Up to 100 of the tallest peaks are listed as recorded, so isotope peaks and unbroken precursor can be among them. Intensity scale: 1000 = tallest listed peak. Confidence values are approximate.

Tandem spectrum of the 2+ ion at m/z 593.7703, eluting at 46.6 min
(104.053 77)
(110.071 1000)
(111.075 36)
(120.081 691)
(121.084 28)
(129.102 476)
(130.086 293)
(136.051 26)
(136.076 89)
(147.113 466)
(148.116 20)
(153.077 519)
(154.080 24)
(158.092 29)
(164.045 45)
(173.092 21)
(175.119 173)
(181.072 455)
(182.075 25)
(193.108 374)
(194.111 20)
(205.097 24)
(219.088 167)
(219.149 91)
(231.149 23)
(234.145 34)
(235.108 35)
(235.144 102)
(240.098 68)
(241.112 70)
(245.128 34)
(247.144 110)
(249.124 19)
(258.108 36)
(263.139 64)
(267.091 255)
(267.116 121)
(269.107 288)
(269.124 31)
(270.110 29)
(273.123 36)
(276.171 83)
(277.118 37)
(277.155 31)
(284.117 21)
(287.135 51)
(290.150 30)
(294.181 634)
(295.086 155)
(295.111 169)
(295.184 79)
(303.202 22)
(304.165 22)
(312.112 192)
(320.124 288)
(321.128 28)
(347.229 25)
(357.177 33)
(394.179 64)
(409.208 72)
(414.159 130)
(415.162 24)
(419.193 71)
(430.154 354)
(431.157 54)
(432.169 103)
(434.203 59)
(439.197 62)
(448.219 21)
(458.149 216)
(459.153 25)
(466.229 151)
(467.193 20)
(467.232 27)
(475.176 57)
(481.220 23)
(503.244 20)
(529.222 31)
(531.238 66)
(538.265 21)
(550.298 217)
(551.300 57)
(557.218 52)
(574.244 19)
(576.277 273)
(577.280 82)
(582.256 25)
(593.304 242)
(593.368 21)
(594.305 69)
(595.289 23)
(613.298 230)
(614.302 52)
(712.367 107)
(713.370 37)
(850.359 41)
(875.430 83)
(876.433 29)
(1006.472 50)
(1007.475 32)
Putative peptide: (+43.01)-HMYVFGDFK
Confidence: 99%
Chemical formula: C56H75N13O14S; Precursor error: -1.4 ppm; Backbone bonds with an ion: 8 of 8; Protein match: Endoplasmic reticulum resident protein 44 (ERP44, Q9BS26); Organism: Homo sapiens; Precursor neutral mass: 1185.526 Da
Fragment matches: 104.05 M immonium, 110.07 H immonium, 111.08 H immonium iso1, 120.08 F immonium, 121.08 F immonium iso1, 129.10 y1-H2O, 130.09 y1-NH3, 136.08 Y immonium, 147.11 y1, 148.12 y1 iso1, 153.08 a1, 154.08 a1 iso1, 181.07 b1, 182.08 b1 iso1, 205.10 internal FG, 219.15 internal VF-CO, 235.14 internal YV-CO, 247.14 internal VF, 263.14 internal YV, 267.12 internal MY-CO, 276.17 y2-H2O, 277.16 y2-NH3, 284.12 a2, 294.18 y2, 295.11 internal MY, 295.18 y2 iso1, 304.17 internal VFG, 312.11 b2, 320.12 internal FGD, 321.13 internal FGD iso1, 394.18 internal MYV, 409.21 y3, 419.19 internal VFGD, 448.22 y4-H2O, 466.23 y4, 467.19 internal FGDF, 467.23 internal YVFG, 475.18 b3, 574.24 b4, 613.30 y5, 614.30 y5 iso1, 712.37 y6, 713.37 y6 iso1, 875.43 y7, 876.43 y7 iso1, 1006.47 y8, 1007.48 y8 iso1

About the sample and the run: Species of origin: Homo sapiens. Conditions of this sample: clinical group: histologically normal; time: adult; material: monocytes; extract: basic reversed-phase peptide fractionation; method: basic reversed-phase fractionation, LTQ Orbitrap Velos; fraction: 20. The peptides come from proteins digested with trypsin. Fragmentation technique: HCD.